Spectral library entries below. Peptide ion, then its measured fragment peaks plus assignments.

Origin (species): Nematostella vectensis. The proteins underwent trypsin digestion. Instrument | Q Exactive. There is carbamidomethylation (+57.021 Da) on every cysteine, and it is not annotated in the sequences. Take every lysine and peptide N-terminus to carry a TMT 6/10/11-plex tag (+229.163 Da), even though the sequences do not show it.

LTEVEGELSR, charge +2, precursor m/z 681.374
102.055	161	imm. E
110.071	116	?
112.087	98	imm. R-NH3
113.071	31	?
115.086	47	?
116.070	54	?
120.080	50	?
136.075	39	?
158.092	156	y1-NH3
158.135	38	?
175.118	612	y1
176.159	132	?
187.070	82	int. EG
188.159	94	?
201.122	54	int. LS
218.058	36	?
227.112	29	?
229.185	34	?
230.169	943	cleaved tag
231.097	39	int. TE
245.123	214	y2-NH3
248.179	123	?
262.149	68	y2
275.079	165	?
315.257	268	a1
316.112	39	int. EGE
343.252	339	b1
346.153	71	?
372.279	41	?
374.148	43	?
375.233	269	y3
376.274	76	?
400.273	102	?
401.230	40	?
444.300	117	b2
545.346	64	a3
546.334	672	?
561.296	382	y5
568.363	43	?
573.343	300	b3
644.416	41	a4
659.359	102	?
666.368	34	?
672.368	243	p-H2O²⁺
672.411	163	b4
690.337	86	y6
773.456	52	a5
789.405	205	y7
801.451	286	b5
858.472	215	b6
876.400	144	?
918.448	133	y8
959.517	131	a7
975.467	31	?
987.516	534	b7
989.484	74	?
1001.480	44	y9-H2O
1019.494	428	y9
1100.598	126	b8
1132.580	210	?
1185.599	29	?
1186.591	194	?
1203.614	498	?
1204.612	999	?
How sure: 99%

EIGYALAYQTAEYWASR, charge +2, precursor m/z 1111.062
100.103	45	?
101.071	40	imm. Q
110.071	315	?
112.087	53	imm. R-NH3
120.081	114	?
136.075	230	imm. Y
140.047	98	?
158.092	68	y1-NH3
158.136	52	?
175.119	340	y1
176.159	154	?
188.159	125	?
202.107	57	?
212.103	59	?
230.170	999	cleaved tag
248.180	73	?
262.150	42	y2
273.212	47	?
292.128	45	int. YQ
301.206	100	?
329.238	45	?
331.217	255	a1
333.187	50	y3
343.254	108	?
358.228	39	?
359.212	619	b1
376.275	255	?
444.302	101	a2
472.296	184	b2
473.327	47	?
490.321	39	?
529.317	341	b3
536.307	85	?
589.390	55	?
664.384	144	a4
682.329	162	y5
692.380	248	b4
699.498	53	?
763.415	267	b5
829.437	42	?
865.464	69	?
876.501	243	b6
885.983	55	?
942.523	64	?
947.541	225	b7
983.454	53	y8
1079.582	273	?
1083.578	231	?
1182.642	82	?
1274.576	88	y10
1295.728	69	?
1345.610	88	y11
1352.748	39	?
1458.685	52	y12
1529.734	77	y13
1537.828	60	?
1693.799	76	?
1749.822	72	y15
1750.821	227	?
1863.904	130	?
1992.934	43	?
2046.957	40	?
2063.989	162	?
2204.096	125	?
How sure: 99%